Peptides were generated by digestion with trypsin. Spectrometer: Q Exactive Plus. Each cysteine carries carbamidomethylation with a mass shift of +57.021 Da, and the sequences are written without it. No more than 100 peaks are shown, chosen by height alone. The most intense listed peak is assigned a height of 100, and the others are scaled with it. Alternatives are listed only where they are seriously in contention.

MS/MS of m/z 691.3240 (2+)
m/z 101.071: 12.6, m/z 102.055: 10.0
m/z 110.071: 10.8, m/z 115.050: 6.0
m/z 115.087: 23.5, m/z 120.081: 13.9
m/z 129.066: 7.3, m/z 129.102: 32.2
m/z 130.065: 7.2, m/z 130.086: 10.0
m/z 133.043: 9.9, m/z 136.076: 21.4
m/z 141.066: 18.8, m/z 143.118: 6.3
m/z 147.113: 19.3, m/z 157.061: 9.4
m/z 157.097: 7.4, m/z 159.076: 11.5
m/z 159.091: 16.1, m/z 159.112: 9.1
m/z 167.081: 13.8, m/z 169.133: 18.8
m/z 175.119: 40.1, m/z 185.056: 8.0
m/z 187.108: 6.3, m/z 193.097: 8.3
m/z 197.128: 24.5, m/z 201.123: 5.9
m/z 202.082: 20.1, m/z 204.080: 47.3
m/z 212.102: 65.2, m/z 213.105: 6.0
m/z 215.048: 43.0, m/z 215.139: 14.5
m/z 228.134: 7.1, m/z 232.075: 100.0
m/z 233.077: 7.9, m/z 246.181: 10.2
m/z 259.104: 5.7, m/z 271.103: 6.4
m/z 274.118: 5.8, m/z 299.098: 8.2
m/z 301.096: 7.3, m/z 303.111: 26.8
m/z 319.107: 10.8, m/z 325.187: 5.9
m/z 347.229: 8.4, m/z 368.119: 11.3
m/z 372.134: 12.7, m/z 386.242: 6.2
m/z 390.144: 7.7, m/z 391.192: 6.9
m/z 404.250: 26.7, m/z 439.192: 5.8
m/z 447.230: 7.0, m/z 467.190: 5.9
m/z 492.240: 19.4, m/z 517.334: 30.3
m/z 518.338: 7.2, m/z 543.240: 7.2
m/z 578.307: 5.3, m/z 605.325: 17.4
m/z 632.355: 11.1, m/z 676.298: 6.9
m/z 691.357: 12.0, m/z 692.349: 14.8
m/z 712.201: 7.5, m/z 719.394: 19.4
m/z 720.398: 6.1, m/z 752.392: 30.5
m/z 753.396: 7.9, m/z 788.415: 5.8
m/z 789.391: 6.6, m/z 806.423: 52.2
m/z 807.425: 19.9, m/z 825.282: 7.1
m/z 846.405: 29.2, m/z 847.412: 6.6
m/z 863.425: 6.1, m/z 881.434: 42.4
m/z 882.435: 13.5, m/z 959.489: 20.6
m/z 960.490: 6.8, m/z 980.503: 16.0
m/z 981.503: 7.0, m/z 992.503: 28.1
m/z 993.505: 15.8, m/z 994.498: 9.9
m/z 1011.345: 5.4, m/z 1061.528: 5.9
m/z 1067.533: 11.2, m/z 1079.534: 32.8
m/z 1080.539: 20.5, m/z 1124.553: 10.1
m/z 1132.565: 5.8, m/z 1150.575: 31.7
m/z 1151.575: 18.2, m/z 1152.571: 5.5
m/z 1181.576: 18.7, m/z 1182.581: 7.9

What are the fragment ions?
147.113 is y1; 246.181 is y2; 347.229 is y3; 404.250 is y4; 517.334 is y5; 632.355 is y6; 719.394 is y7; 806.423 is y8; 992.503 is y9; 1079.534 is y10; 1150.575 is y11; 232.075 is b2; 303.111 is b3; 390.144 is b4; 129.102 is y1-H2O; 130.086 is y1-NH3; 386.242 is y4-H2O; 788.415 is y8-H2O; 789.391 is y8-NH3; 1061.528 is y10-H2O; 1132.565 is y11-H2O; 372.134 is b4-H2O; 204.080 is a2; 301.096 is CAS-H2O internal; 319.107 is CAS internal; 133.043 is immonium C(cam); 159.091 is immonium W; 233.077 is b2 13C; 518.338 is y5 13C; 720.398 is y7 13C; 807.425 is y8 13C; 993.505 is y9 13C; 1080.539 is y10 13C; 1151.575 is y11 13C; 1152.571 is y11 13C2

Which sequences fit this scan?
ACASWSSDLGTVK
Confidence: secure
Alternatives: -
Likely co-fragmented peptide: VGAPVIGLNDSGGAR (2+, m/z 691.87): 157.097 is b2; 175.119 is y1; 228.134 is b3; 325.187 is b4; 447.230 is y5; 676.298 is y7; 846.405 is y9; 959.489 is y10